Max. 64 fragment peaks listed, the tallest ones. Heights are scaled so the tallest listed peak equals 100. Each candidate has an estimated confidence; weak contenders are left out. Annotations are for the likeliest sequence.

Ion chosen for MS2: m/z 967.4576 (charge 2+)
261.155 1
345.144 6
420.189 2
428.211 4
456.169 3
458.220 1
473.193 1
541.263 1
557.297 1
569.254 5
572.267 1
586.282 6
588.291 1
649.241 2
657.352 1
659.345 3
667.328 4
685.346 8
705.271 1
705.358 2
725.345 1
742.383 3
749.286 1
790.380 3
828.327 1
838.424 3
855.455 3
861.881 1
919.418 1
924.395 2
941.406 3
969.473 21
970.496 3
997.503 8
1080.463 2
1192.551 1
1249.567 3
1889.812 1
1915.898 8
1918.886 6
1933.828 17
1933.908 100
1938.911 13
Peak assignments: 659.345 is y7 | 790.380 is y8 +M | 919.418 is y9 +E | 1192.551 is y11 +LC(+57.02) | 1249.567 is y12 +G | 473.193 is b5 | 586.282 is b6 +I | 685.346 is b7 +V | 742.383 is b8 +G | 855.455 is b9 +L | 456.169 is b5-NH3 | 569.254 is b6-NH3 | 667.328 is b7-H2O | 725.345 is b8-NH3 | 838.424 is b9-NH3 | 657.352 is a7 | 1933.908 is parent
What it could be:
1) QSGAEIVGLC(+57.02)EMGGEAAVR (prob. 90%)
Modifications: carbamidomethylation on C10
Error: -1.4 ppm
Matched intensity: 58%
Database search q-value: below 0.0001
Organism: Akkermansia muciniphila

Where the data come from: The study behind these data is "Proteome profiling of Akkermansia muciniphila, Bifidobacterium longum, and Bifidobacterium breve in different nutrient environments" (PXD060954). Origin (species): Akkermansia muciniphila ATCC BAA-835. Proteins were cut into peptides with trypsin. The spectra were recorded on timsTOF Pro.